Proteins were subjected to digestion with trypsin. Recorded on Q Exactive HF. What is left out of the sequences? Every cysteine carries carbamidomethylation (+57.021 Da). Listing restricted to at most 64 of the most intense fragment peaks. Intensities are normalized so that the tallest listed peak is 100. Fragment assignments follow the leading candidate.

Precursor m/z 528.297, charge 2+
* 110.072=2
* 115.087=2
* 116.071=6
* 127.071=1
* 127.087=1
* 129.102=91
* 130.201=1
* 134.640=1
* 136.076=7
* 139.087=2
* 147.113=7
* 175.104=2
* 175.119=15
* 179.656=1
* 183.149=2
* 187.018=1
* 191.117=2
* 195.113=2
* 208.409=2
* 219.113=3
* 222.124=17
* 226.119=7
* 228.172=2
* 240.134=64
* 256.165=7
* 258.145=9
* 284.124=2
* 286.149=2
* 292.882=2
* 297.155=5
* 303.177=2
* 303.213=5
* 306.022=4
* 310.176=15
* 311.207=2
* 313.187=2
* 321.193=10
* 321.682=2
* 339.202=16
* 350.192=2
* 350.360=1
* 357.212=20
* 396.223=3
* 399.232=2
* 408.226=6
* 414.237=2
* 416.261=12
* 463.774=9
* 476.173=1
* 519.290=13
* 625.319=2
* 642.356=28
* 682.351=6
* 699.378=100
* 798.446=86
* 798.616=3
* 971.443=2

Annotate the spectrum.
[(175.12, "y1 +R"), (303.18, "y2 +Q"), (416.26, "y3 +L"), (642.36, "y5 +PE"), (321.68, "y5++"), (699.38, "y6 +G"), (350.19, "y6++"), (798.45, "y7 +V"), (463.77, "y8++ +K"), (258.15, "b2 +EK"), (357.21, "b3 +V"), (414.24, "b4 +G"), (286.15, "y2-NH3"), (399.23, "y3-NH3"), (682.35, "y6-NH3"), (240.13, "b2-H2O"), (339.20, "b3-H2O"), (396.22, "b4-H2O"), (519.29, "prec-H2O++"), (228.17, "KV internal"), (284.12, "GPE internal")]

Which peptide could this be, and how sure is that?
{"EKVGPELQR": "confident"}

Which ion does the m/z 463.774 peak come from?
m/z 463.774 is labelled y8++, which refers to the last 8 residues (KVGPELQR), charge 2+.

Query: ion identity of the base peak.
The peak at m/z 699.378 belongs to y6, i.e. the last 6 residues (GPELQR), charge 1+.